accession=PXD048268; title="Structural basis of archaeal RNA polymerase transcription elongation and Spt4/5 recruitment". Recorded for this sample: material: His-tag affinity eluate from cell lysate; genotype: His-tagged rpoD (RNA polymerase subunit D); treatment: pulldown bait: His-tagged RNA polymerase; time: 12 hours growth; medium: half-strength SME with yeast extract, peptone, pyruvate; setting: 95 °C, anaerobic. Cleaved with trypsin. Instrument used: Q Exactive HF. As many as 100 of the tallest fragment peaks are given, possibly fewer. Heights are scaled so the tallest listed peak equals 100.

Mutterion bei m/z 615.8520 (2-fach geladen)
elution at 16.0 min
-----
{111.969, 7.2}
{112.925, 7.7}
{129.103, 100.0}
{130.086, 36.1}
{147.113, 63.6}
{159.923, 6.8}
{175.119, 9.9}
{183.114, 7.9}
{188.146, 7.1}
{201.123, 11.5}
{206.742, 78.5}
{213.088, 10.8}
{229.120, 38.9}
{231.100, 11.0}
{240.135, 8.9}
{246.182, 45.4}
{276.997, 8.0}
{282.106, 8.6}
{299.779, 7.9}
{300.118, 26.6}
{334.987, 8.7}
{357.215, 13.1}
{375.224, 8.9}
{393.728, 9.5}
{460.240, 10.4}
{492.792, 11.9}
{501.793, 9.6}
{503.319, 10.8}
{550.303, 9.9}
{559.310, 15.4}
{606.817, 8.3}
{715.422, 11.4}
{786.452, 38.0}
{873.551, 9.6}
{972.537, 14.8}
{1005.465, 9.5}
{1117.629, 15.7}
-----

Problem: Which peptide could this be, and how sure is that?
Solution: IDEEKIKEVK 0.99

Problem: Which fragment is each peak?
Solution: 129.103 -> y1-H2O, 147.113 -> y1, 246.182 -> y2, 229.120 -> b2, 130.086 -> y1-NH3, 1117.629 -> y9, 559.310 -> y9++, 357.215 -> y3-H2O, 492.792 -> y8-H2O++, 201.123 -> a2, 503.319 -> y4, 550.303 -> y9-H2O++, 873.551 -> y7, 501.793 -> y8++, 375.224 -> y3

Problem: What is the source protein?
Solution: tRNA(Ile2) 2-agmatinylcytidine synthetase TiaS (tiaS, A0A5C0XU96), residues 64 to 73.